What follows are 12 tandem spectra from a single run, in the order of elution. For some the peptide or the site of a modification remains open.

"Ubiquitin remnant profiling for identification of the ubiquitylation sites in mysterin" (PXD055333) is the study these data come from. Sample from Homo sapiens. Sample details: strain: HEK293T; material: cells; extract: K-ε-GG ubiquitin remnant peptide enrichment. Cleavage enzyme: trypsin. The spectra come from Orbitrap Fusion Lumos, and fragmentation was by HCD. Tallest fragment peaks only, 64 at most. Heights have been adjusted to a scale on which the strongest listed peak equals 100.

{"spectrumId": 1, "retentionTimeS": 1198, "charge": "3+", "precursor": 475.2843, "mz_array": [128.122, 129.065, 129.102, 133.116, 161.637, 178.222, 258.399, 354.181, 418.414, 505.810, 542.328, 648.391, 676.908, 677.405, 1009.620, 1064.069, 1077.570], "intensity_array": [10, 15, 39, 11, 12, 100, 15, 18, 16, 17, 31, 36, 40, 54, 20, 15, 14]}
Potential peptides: {"AGGTKPKK(gg)PVGAAK": 0.60, "AGGTKPK(gg)KPVGAAK": 0.30}
Positional isomers that this scan does not fully resolve.
Fragment matches, assuming the first: 542.328 is y6+ | 1009.620 is y9+ | 648.391 is y12++ | 676.908 is y13++ | 129.065 is b2+ | 129.102 is y1-H2O+ | 677.405 is y13++ 13C

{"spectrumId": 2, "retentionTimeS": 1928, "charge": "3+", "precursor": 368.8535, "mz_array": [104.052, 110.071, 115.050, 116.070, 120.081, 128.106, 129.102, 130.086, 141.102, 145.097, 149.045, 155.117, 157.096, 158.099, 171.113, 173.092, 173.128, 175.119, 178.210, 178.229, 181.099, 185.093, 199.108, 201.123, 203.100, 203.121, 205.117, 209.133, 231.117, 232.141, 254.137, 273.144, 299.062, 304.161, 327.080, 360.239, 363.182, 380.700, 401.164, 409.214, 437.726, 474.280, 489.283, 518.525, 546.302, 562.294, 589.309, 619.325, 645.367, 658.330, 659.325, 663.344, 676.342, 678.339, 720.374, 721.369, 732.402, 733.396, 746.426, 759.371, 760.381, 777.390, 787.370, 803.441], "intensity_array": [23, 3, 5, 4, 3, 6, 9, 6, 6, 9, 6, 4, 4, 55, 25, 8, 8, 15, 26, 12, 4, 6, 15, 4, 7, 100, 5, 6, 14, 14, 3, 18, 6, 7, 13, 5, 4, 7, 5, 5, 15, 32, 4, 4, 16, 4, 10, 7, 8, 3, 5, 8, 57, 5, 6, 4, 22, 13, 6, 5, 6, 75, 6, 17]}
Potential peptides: {"MVPTSDK(gg)GR": 0.99}
Chemical formula: C44H77N15O16S; Calculated mass: 1103.5393 Da; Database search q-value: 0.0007
Fragment matches: 175.119 is y1+ | 232.141 is y2+ | 474.280 is y3+ | 589.309 is y4+ | 676.342 is y5+ | 777.390 is y6+ | 437.726 is y7++ | 231.117 is b2+ | 658.330 is y5-H2O+ | 759.371 is y6-H2O+ | 203.121 is a2+ | 363.182 is prec-NH3+++ | 171.113 is PT-CO internal | 181.099 is PT-H2O internal | 199.108 is PT internal | 104.052 is imm M

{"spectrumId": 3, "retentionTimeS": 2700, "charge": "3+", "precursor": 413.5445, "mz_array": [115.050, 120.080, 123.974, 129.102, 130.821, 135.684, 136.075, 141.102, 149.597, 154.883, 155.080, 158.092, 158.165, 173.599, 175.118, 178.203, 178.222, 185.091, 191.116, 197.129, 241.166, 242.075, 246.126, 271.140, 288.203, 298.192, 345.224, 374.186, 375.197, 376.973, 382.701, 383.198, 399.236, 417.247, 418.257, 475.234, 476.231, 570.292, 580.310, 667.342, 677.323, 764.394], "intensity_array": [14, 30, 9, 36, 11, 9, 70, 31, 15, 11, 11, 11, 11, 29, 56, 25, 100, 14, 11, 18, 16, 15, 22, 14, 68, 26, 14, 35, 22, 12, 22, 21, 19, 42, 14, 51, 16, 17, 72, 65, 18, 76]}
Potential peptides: {"K(gg)MTPSYEIR": 0.99}
Chemical formula: C53H87N15O17S; Calculated mass: 1237.6125 Da; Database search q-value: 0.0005
Fragment matches: 175.118 is y1+ | 288.203 is y2+ | 417.247 is y3+ | 580.310 is y4+ | 667.342 is y5+ | 764.394 is y6+ | 382.701 is y6++ | 374.186 is b2+ | 475.234 is b3+ | 158.092 is y1-NH3+ | 399.236 is y3-H2O+ | 185.091 is PS internal | 136.075 is imm Y

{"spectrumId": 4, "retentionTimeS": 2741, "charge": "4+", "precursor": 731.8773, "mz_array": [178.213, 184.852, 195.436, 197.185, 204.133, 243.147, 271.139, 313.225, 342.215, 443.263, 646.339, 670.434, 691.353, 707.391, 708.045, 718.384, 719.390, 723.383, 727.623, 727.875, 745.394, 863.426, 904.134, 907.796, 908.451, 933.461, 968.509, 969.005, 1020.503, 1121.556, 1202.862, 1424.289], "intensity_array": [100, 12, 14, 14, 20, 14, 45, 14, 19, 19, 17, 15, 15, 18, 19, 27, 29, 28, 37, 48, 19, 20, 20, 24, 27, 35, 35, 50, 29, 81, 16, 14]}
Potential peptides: {"K(gg)SDLDTSKPLSEKPITHKVEEEDGK": 0.60, "KSDLDTSK(gg)PLSEKPITHKVEEEDGK": 0.25}
Positional isomers that this scan does not fully resolve.
Fragment matches, assuming the first: 204.133 is y2+ | 933.461 is y8+ | 691.353 is y12++ | 863.426 is y15++ | 968.509 is y17++ | 707.391 is b18+++ | 907.796 is b23+++ | 271.139 is b4-NH3++ | 727.623 is prec-NH3++++ | 727.875 is prec-NH3++++ 13C | 969.005 is y17++ 13C

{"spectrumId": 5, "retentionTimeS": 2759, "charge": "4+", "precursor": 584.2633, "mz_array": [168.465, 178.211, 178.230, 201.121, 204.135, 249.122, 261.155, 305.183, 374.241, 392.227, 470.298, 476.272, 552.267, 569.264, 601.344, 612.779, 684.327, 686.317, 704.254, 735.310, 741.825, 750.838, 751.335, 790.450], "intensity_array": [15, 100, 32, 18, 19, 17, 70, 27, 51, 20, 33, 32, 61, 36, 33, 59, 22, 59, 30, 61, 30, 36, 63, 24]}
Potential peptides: {"TK(gg)SC(cam)SGVEFSTSGHAYTDTGK": 0.90}
Chemical formula: C96H148N28O38S; Calculated mass: 2333.0230 Da; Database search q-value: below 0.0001
Fragment matches: 204.135 is y2+ | 305.183 is y3+ | 684.327 is y6+ | 569.264 is y11++ | 612.779 is y12++ | 686.317 is y13++ | 750.838 is y14++ | 735.310 is b6+ | 741.825 is y14-H2O++ | 751.335 is y14++ 13C

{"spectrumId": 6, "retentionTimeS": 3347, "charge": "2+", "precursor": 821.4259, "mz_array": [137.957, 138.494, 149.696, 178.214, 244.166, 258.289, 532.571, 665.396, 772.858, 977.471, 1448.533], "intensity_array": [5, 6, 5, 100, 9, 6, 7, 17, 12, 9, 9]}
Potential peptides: {"MASSMK(gg)QVPNPLPK": 0.60}
Fragment matches: 244.166 is y2+ | 665.396 is y6+ | 977.471 is b8+

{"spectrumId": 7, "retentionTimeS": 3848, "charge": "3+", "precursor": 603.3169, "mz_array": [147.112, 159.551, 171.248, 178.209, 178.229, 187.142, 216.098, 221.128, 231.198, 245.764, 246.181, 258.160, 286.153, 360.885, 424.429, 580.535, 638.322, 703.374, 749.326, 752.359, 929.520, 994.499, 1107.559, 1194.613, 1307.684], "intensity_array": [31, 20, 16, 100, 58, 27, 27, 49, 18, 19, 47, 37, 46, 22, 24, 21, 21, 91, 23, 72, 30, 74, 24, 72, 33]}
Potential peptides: {"VWNTLSIK(gg)NNYDVK": 0.99}
Chemical formula: C81H126N22O25; Calculated mass: 1806.9264 Da; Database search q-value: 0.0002
Fragment matches: 147.112 is y1+ | 246.181 is y2+ | 638.322 is y5+ | 752.359 is y6+ | 994.499 is y7+ | 1107.559 is y8+ | 1194.613 is y9+ | 1307.684 is y10+ | 286.153 is b2+ | 258.160 is a2+ | 216.098 is NT internal

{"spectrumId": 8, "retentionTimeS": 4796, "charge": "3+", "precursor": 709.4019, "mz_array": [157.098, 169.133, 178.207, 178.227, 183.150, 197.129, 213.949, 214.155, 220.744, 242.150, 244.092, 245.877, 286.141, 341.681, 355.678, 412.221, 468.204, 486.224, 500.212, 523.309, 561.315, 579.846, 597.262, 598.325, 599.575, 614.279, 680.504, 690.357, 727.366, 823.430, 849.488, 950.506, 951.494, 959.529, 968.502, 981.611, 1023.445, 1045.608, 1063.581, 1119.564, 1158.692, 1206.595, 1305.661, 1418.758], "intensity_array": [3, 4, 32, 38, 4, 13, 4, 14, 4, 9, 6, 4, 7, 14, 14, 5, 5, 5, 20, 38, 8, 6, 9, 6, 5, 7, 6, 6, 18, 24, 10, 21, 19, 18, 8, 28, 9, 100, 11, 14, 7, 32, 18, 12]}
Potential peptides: {"QILENELQIPVSKM(ox)LLK(gg)": 0.45, "QILENELQIPVSK(gg)M(ox)LLK": 0.45}
Positional isomers that this scan does not fully resolve.
Fragment matches, assuming the first: 849.488 is y6+ | 1045.608 is y8+ | 523.309 is y8++ | 1158.692 is y9+ | 579.846 is y9++ | 242.150 is b2+ | 598.325 is b5+ | 727.366 is b6+ | 968.502 is b8+ | 981.611 is y8-CH4SO+ | 823.430 is b7-NH3+ | 950.506 is b8-H2O+ | 951.494 is b8-NH3+ | 1063.581 is b9-H2O+ | 214.155 is a2+ | 169.133 is PV-CO internal | 197.129 is PV internal | 244.092 is EN internal | 486.224 is LENE internal

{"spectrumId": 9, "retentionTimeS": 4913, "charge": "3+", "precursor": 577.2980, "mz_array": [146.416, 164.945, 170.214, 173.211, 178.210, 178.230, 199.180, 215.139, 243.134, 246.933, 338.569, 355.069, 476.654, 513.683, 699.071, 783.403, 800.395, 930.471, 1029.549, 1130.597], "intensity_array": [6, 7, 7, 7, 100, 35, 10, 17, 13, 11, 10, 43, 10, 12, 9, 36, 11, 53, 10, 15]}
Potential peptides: {"LEDK(gg)TVFDNFFIK": 0.90}
Chemical formula: C81H120N18O24; Calculated mass: 1728.8723 Da; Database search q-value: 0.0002
Fragment matches: 783.403 is y6+ | 930.471 is y7+ | 1029.549 is y8+ | 1130.597 is y9+ | 243.134 is b2+ | 800.395 is y12-NH3++ | 215.139 is a2+

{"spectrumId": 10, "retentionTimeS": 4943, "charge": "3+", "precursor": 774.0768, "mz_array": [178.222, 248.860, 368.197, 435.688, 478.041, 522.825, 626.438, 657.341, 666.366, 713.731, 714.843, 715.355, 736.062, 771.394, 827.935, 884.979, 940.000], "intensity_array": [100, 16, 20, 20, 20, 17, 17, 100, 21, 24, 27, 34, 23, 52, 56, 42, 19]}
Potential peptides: {"(pyro)-QAK(gg)QLLIDPEDDVRDNILK": 0.60}
Fragment matches: 657.341 is y11++ | 714.843 is y12++ | 771.394 is y13++ | 827.935 is y14++ | 666.366 is b5+ | 940.000 is y16-NH3++

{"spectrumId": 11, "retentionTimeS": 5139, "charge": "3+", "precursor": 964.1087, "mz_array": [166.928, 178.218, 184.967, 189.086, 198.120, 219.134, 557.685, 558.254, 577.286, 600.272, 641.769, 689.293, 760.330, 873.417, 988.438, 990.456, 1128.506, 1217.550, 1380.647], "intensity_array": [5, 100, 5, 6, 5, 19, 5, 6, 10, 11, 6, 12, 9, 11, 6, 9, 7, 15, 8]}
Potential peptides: {"DK(gg)EAMALDGTAYQGSSSTC(cam)ILQETSL": 0.90}
Chemical formula: C118H192N32O48S2; Calculated mass: 2889.3008 Da; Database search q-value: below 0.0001
Fragment matches: 219.134 is y2+ | 577.286 is y5+ | 558.254 is b4+ | 689.293 is b5+ | 760.330 is b6+ | 873.417 is b7+ | 988.438 is b8+ | 1217.550 is b11+ | 1128.506 is b10-H2O+ | 600.272 is b11-H2O++ | 189.086 is ST internal

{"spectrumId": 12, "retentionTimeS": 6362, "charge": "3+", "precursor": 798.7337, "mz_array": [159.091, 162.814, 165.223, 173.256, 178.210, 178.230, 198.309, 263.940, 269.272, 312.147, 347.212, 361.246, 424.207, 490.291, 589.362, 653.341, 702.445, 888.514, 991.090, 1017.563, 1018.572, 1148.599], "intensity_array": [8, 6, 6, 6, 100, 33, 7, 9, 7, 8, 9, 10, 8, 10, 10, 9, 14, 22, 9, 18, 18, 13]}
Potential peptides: {"TSATK(gg)GTGLDEAMEWLVETLK": 0.90}
Chemical formula: C103H168N26O37S; Calculated mass: 2393.1784 Da; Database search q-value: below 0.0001
Fragment matches: 361.246 is y3+ | 490.291 is y4+ | 589.362 is y5+ | 702.445 is y6+ | 888.514 is y7+ | 1017.563 is y8+ | 1148.599 is y9+ | 159.091 is imm W | 1018.572 is y8+ 13C